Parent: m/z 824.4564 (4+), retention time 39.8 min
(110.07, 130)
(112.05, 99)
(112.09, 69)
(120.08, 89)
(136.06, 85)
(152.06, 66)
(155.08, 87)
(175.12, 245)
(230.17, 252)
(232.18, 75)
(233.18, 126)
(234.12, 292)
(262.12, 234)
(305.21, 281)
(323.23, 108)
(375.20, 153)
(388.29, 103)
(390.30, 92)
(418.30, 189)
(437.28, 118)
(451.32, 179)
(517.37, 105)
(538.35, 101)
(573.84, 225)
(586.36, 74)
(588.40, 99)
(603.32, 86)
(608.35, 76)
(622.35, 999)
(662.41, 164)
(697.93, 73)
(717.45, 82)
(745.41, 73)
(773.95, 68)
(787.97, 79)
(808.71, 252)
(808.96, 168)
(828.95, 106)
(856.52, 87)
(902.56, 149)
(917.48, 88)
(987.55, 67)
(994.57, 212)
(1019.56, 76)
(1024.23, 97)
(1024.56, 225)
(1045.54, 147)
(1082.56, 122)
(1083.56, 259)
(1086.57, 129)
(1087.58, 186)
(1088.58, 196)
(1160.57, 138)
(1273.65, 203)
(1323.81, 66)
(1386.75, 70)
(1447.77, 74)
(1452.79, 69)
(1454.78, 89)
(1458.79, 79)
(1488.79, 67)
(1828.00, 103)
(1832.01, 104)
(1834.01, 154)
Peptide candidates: {"[+304.2071]-IVAERPGTN[+0.9840]STGPAPM[+15.9949]APPRAPGPLSK[+304.2071]": "fairly confident, 95%"}
Modified residues: a TMTpro tag on the N-terminus, deamidation on N9, oxidation on M16 and a TMTpro tag on K27; Chemical formula: C132[13C]14H242N36[15N]4O43S; Calculated monoisotopic mass: 3293.8051 Da; Mass error: -2.6 ppm; Matched intensity: 36%; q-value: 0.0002; Protein match: Transcription intermediary factor 1-beta (TRIM28, Q13263); Protein positions: 408-434; Species: Homo sapiens; Residues the ladder does not order: P6-N9, S10-G12, P13-A14, P15-M16, R20-A21, P22-L25
Marked peaks:
(110.07, 130) [unassigned]
(112.05, 99) [unassigned]
(112.09, 69) [imm R-NH3]
(120.08, 89) [unassigned]
(136.06, 85) [unassigned]
(152.06, 66) [unassigned]
(155.08, 87) [unassigned]
(175.12, 245) [unassigned]
(230.17, 252) [unassigned]
(232.18, 75) [unassigned]
(233.18, 126) [unassigned]
(234.12, 292) [unassigned]
(262.12, 234) [unassigned]
(305.21, 281) [intact tag]
(323.23, 108) [unassigned]
(375.20, 153) [unassigned]
(388.29, 103) [unassigned]
(390.30, 92) [a1]
(418.30, 189) [b1]
(437.28, 118) [b5++]
(451.32, 179) [y1]
(517.37, 105) [b2]
(538.35, 101) [y2]
(573.84, 225) [unassigned]
(586.36, 74) [unassigned]
(588.40, 99) [b3]
(603.32, 86) [unassigned]
(608.35, 76) [unassigned]
(622.35, 999) [b9++]
(662.41, 164) [y10++]
(697.93, 73) [y11++]
(717.45, 82) [b4]
(745.41, 73) [unassigned]
(773.95, 68) [unassigned]
(787.97, 79) [unassigned]
(808.71, 252) [unassigned]
(808.96, 168) [unassigned]
(828.95, 106) [b14++]
(856.52, 87) [b5-NH3]
(902.56, 149) [y6]
(917.48, 88) [unassigned]
(987.55, 67) [unassigned]
(994.57, 212) [unassigned]
(1019.56, 76) [unassigned]
(1024.23, 97) [unassigned]
(1024.56, 225) [unassigned]
(1045.54, 147) [unassigned]
(1082.56, 122) [unassigned]
(1083.56, 259) [b19++]
(1086.57, 129) [unassigned]
(1087.58, 186) [unassigned]
(1088.58, 196) [unassigned]
(1160.57, 138) [unassigned]
(1273.65, 203) [unassigned]
(1323.81, 66) [y10]
(1386.75, 70) [unassigned]
(1447.77, 74) [unassigned]
(1452.79, 69) [unassigned]
(1454.78, 89) [unassigned]
(1458.79, 79) [unassigned]
(1488.79, 67) [b12]
(1828.00, 103) [unassigned]
(1832.01, 104) [unassigned]
(1834.01, 154) [unassigned]

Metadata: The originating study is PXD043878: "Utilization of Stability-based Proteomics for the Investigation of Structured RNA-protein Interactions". Source species: Homo sapiens. The sample: strain: LNCaP; material: nuclear lysate. Enzymatic digestion was performed using trypsin. Instrument = Orbitrap Exploris 480; fragmentation = HCD.